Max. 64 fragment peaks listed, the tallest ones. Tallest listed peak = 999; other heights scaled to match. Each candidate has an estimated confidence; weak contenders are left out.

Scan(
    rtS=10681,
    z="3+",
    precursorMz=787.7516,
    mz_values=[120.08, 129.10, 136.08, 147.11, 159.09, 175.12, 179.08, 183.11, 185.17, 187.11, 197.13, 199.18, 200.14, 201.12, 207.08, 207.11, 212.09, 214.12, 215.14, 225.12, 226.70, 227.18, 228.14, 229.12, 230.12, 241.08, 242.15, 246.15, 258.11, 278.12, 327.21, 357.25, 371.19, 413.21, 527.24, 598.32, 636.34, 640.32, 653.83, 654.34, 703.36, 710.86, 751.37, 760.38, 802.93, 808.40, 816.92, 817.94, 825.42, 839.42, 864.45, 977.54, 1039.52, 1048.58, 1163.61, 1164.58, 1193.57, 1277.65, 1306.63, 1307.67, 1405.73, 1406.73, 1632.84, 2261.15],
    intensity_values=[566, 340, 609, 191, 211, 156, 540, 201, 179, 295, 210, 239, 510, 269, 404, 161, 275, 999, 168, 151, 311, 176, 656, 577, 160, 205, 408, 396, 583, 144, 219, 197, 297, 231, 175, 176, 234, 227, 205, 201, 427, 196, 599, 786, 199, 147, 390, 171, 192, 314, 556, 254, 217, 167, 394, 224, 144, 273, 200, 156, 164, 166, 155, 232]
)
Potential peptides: {"VNLSQDLEHQLQNIIQELNL": "90%"}
Calculated mass: 2360.2336 Da
Matched intensity: 38%
Cleavages seen: 8 of 19
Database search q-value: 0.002
Protein match: ATP-dependent RNA helicase A (DHX9, Q08211)
Protein's organism: Homo sapiens
Measured neutral mass: 2360.233 Da
Specificity: one end was not made by the enzyme
Order taken from the database: V1-N2, S4-Q10, I15-L18, N19-L20
Matched peaks: y2+ = 246.15 | b2+ = 214.12 | b3+ = 327.21 | b10+ = 1164.58 | b11+ = 1277.65 | b12+ = 1405.73 | b12++ = 703.36 | b13++ = 760.38 | b14+ = 1632.84 | b14++ = 816.92 | y2-H2O+ = 228.14 | y2-NH3+ = 229.12 | y5-H2O+ = 598.32 | b13-H2O++ = 751.37 | b14-NH3++ = 808.40 | b15-H2O++ = 864.45 | int. IQE = 371.19 | b12+ iso1 = 1406.73

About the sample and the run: Sample from Homo sapiens. Sample details: strain: HEK293T; material: nuclear extract; extract: pull-down with biotinylated G4-containing core promoter DNA; treatment: vehicle (DMSO). Digested with trypsin. Note that the data were acquired on Orbitrap Exploris 480 with HCD fragmentation.